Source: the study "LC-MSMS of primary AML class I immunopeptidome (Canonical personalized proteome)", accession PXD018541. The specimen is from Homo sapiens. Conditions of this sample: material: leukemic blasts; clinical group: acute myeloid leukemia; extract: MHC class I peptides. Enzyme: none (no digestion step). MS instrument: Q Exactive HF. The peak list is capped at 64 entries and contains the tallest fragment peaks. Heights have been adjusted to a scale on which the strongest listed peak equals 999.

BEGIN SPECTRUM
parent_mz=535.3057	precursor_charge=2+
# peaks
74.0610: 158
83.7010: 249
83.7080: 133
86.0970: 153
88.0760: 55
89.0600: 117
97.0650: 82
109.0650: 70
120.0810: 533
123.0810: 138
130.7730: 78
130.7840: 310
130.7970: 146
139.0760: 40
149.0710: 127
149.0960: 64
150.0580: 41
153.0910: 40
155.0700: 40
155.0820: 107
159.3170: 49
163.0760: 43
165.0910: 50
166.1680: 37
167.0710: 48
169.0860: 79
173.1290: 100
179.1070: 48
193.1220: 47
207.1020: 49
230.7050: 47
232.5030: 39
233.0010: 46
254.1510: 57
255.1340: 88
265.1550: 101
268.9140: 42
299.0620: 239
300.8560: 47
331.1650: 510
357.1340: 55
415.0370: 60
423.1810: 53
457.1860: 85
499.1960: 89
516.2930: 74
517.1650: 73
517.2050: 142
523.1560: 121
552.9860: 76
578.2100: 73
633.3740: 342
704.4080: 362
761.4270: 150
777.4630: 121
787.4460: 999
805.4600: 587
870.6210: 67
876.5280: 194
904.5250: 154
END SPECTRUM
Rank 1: RYLTVATVF (secure, 99%)
Mods: none
Calculated monoisotopic mass: 1068.5968 Da
Explained intensity: 45%
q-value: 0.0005
Residues whose order the peaks leave open: R1-V5
Peak annotations: imm T at 74.0610, imm L/I at 86.0970, imm F at 120.0810, y(2) at 265.1550, b(4)-H2O at 516.2930, b(5) at 633.3740, b(6) at 704.4080, a(7) at 777.4630, b(7)-H2O at 787.4460, b(7) at 805.4600, a(8) at 876.5280, b(8) at 904.5250